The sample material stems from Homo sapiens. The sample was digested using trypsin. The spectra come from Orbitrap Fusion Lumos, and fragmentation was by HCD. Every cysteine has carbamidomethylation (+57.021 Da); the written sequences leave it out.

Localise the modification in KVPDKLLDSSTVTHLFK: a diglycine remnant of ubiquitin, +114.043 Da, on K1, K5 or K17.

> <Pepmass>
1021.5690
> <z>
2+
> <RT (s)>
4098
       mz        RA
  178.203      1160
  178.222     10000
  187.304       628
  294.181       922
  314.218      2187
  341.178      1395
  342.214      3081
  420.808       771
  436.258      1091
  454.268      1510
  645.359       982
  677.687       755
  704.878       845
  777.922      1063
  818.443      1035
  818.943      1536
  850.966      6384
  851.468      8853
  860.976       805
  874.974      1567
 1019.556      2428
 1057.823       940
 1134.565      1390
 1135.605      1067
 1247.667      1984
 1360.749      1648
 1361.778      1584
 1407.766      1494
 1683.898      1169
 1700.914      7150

b2 at 342.214 and y15²⁺ at 850.966 can be explained by K1 but not by K5. The fragment evidence, b2 at 342.214, y15²⁺ at 850.966 and y9 at 1019.556, agrees with K1 but not with K17. Result: site K1, K(gg)VPDKLLDSSTVTHLFK.

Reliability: confident
Matched peaks: 851.47 (y15²⁺+i), 1700.91 (y15), 850.97 (y15²⁺), 342.21 (b2), 1019.56 (y9), 314.22 (a2), 1247.67 (y11), 1360.75 (y12), 874.97 (b15²⁺), 818.94 (b14²⁺+i), 454.27 (PDKL internal), 1134.57 (y10), 1683.90 (y15-NH3), 818.44 (b14²⁺), 645.36 (y5), 294.18 (y2)